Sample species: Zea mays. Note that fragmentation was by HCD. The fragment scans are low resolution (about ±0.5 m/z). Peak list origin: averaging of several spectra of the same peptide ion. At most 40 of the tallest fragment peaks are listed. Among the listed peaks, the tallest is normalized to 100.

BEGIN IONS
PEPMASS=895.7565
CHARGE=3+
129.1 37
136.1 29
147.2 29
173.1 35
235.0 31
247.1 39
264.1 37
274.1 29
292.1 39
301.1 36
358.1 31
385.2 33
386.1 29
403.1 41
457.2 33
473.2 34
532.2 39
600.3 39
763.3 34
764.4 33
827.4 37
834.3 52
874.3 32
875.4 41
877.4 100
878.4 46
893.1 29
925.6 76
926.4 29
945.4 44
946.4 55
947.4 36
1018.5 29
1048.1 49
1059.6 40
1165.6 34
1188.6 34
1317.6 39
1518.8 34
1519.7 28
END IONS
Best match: QYISVSGTPSM[Oxidation]PQQFAIAYHQC[Carbamidomethyl]R - 99%
Modifications: oxidation on M11 and carbamidomethylation on C22
Molecular formula: C117H177N33O36S2
Cleavages seen: 11 of 22
Order taken from the database: Q1-Y2, I3-V5, S6-T8, S10-M11, P12-Q14, H20-R23
Matched peaks:
m/z 136.1: immonium Y
m/z 264.1: a2
m/z 274.1: b2-H2O
m/z 292.1: b2
m/z 600.3: y4
m/z 763.3: y5
m/z 834.3: y6
m/z 877.4: y14 2+
m/z 925.6: y15 2+
m/z 947.4: y7
m/z 1018.5: y8
m/z 1048.1: y18 2+
m/z 1165.6: y9
m/z 1518.8: y12
m/z 1519.7: y12 13C